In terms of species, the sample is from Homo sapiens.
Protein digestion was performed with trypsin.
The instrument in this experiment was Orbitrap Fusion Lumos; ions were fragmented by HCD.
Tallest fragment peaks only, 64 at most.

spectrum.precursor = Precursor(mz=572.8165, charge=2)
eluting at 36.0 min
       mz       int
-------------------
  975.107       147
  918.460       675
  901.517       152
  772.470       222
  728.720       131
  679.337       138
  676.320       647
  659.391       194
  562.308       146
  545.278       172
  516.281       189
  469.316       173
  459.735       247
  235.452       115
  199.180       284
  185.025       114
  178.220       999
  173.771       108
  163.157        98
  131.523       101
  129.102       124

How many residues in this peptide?
Residue count: 8.

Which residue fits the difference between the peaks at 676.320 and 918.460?
A residue mass of 242.138, that of lysine (K) with a diglycine remnant of ubiquitin, matches the observed gap of 242.140.

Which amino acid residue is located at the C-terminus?
Arginine, symbol R.

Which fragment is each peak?
* 918.460 = y6
* 676.320 = y5
* 199.180 = a2
* 459.735 = y6^2+
* 516.281 = y7^2+
* 469.316 = b3
* 545.278 = y4

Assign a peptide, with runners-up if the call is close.
LLK(gg)MQNQR
Certainty: 99%

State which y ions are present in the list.
y4, y5, y6 and y7.